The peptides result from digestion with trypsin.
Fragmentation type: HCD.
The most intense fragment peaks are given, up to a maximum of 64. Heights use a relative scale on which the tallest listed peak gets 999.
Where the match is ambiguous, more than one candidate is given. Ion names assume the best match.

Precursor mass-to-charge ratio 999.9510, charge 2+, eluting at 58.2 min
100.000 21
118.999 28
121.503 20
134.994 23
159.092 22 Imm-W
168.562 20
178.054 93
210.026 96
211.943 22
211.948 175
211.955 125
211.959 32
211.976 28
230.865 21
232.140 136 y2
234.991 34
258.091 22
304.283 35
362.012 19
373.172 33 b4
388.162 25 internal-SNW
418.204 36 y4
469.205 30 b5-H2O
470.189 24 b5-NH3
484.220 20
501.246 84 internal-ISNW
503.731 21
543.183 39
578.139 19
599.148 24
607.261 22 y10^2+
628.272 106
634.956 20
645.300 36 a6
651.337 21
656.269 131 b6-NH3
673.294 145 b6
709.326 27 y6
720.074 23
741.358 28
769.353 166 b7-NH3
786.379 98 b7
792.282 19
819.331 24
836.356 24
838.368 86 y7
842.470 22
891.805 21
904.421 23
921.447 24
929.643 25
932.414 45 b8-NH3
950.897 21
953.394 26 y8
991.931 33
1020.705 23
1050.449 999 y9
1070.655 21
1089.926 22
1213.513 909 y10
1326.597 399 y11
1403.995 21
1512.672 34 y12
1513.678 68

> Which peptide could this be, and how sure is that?
* GDISNWIYPDEYQADGR - 99%

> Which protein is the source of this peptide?
Zinc finger protein 300 (ZNF300, Q96RE9), residues 71 to 87.

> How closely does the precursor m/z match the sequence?
The m/z calculates to 999.9450, so the error is +6.0 ppm.

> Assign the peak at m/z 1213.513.
The identity of the m/z 1213.513 peak is y10: the last 10 residues (YPDEYQADGR), charge 1+.

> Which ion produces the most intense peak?
The signal at m/z 1050.449 is annotated y9: the last 9 residues (PDEYQADGR), charge 1+.